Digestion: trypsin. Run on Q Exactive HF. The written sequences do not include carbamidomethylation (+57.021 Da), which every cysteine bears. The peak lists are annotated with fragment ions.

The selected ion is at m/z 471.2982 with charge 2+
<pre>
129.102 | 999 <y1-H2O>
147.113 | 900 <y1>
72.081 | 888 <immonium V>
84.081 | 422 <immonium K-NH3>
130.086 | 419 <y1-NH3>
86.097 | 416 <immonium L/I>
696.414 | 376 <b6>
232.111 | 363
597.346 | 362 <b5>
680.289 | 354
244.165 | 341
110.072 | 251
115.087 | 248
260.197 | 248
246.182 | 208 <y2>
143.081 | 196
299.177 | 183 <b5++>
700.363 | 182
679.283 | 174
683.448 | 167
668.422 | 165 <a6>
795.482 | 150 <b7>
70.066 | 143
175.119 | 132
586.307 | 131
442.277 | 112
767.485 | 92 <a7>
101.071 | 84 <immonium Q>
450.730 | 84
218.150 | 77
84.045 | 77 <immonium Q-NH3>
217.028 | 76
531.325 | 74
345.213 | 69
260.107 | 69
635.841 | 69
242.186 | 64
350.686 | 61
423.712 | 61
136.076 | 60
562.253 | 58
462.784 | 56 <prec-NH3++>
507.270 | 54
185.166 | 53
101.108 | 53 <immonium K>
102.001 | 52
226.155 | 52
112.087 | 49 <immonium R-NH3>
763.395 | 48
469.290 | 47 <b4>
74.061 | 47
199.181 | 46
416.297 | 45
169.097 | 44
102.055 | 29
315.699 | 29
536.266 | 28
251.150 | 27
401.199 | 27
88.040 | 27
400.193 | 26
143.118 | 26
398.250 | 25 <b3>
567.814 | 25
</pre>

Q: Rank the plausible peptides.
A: RLQAQVVK
Assignment confidence: secure, 98%